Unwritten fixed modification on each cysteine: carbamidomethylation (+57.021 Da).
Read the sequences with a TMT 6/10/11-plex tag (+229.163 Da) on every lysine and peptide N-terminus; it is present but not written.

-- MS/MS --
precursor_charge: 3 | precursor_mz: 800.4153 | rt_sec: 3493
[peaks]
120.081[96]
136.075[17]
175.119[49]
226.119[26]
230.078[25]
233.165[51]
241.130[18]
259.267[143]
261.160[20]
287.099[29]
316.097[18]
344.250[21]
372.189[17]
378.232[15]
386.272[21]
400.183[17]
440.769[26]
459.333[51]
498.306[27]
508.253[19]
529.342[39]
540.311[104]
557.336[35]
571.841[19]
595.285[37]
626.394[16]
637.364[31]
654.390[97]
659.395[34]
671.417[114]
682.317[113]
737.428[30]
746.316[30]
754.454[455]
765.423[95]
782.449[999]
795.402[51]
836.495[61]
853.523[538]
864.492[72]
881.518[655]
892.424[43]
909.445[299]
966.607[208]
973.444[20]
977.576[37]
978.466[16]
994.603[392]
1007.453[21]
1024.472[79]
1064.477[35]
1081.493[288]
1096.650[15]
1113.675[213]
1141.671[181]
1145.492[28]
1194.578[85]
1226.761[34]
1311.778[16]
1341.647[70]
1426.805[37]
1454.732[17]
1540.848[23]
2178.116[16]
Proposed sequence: RGNPQVIFIGN[+0.9840]NISSSYM[+15.9949]R (prob. 0.98)
PTMs: deamidation on N11 and oxidation on M18
Theoretical neutral mass: 2398.2266 Da
Explained intensity: 88%
Backbone bonds with an ion: 13 of 18
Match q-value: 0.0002
Organism: Bacillus subtilis
Measured neutral mass: 2398.224 Da
Order taken from the database: G2-N3, S14-M18
Labelled peaks:
120.081 Imm-F
136.075 Imm-Y
175.119 y1+
226.119 PQ internal
230.078 N[+0.9840]N internal
233.165 IF-CO internal
261.160 IF internal
287.099 GN[+0.9840]N internal
386.272 b1+
400.183 IGN[+0.9840]N internal
508.253 y4-CH4SO+
529.342 a3+
540.311 b3-NH3+
557.336 b3+
595.285 y5-CH4SO+
626.394 a4+
637.364 b4-NH3+
654.390 b4+
682.317 y6-CH4SO+
746.316 y6+
754.454 a5+
765.423 b5-NH3+
782.449 b5+
795.402 y7-CH4SO+
853.523 a6+
864.492 b6-NH3+
881.518 b6+
909.445 y8-CH4SO+
966.607 a7+
973.444 y8+
977.576 b7-NH3+
994.603 b7+
1024.472 y9-CH4SO+
1081.493 y10-CH4SO+
1113.675 a8+
1141.671 b8+
1145.492 y10+
1194.578 y11-CH4SO+
1311.778 b10+
1341.647 y12-CH4SO+
1426.805 b11+
1454.732 y13-CH4SO+
1540.848 b12+

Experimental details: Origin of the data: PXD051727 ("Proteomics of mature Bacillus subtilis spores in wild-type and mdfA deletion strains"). The origin of the sample is Bacillus subtilis PY79. Experimental condition: strain: PY79; material: mature spores; extract: high pH reversed-phase peptide fraction; fraction: 5. Proteolysis was carried out with trypsin. Mass spectrometer used: Orbitrap Fusion.